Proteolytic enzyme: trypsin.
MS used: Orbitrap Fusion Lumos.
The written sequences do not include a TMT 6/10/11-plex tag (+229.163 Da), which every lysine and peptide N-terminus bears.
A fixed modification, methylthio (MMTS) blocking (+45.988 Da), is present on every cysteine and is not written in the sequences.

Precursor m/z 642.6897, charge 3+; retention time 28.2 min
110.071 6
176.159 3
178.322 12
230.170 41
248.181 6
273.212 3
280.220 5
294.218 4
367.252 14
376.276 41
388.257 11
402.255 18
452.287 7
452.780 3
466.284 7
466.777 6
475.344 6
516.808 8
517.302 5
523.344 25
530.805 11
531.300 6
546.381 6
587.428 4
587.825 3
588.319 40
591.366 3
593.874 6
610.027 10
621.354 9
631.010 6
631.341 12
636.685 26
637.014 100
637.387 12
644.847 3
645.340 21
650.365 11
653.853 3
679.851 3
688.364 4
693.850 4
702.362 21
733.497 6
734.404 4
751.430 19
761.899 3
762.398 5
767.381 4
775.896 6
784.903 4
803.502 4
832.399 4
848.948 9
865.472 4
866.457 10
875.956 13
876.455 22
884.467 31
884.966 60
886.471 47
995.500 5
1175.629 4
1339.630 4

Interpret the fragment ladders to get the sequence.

The precursor is at m/z 642.6897, its charge is 3+, and its neutral mass is 1925.047 Da.

y series, read from the C-terminus, starting from water plus a proton (19.018):
y1 376.276: +357.258 = K(+229.16)
y2 523.344: +147.068 = F
y3 637.387: +114.043 = N
y4 751.430: +114.043 = N
y5 866.457: +115.027 = a mass that would fit D
y6 995.500: +129.043 = E
y ion 1339.630: +344.130 = residues not identified by this step
From: last y ion; to: whole peptide (MH+); difference: 586.42 = K(+229.16) with the terminal +229.16

b fragments, read from the N-terminus, starting with one proton (1.007):
b1 587.428: +586.421 = K(+229.16) with the terminal +229.16
b3 803.502: +216.074 = a gap that may be D + T, or E + S (this step gives no order)
b ion 1175.629: +372.127 = residues not identified by this step

From b 803.502, y 995.500 and the neutral mass: 128.06 = Q

Together the steps give K[216.074]QE[115.027]NNFK, with each open stretch written as its mass.

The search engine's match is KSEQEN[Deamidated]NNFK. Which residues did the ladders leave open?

216.074 Da is SE, whose residues add up to 216.075.
115.027 Da is N[Deamidated], whose residues add up to 115.027.
Calculated mass 1925.046 Da; observed 1925.047 Da.

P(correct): 98%
Peaks accounted for:
  230.17 whole tag
  294.22 b1 2+
  376.28 y1
  402.26 b3 2+
  466.28 b4 2+
  523.34 y2
  530.81 b5 2+
  587.43 b1
  588.32 b6 2+
  636.69 precursor-H2O 3+
  637.01 precursor-NH3 3+
  637.39 y3
  645.34 b7 2+
  693.85 b8-NH3 2+
  702.36 b8 2+
  734.40 y4-NH3
  751.43 y4
  767.38 b9-NH3 2+
  775.90 b9 2+
  803.50 b3
  866.46 y5
  995.50 y6
  1175.63 b6
  1339.63 y9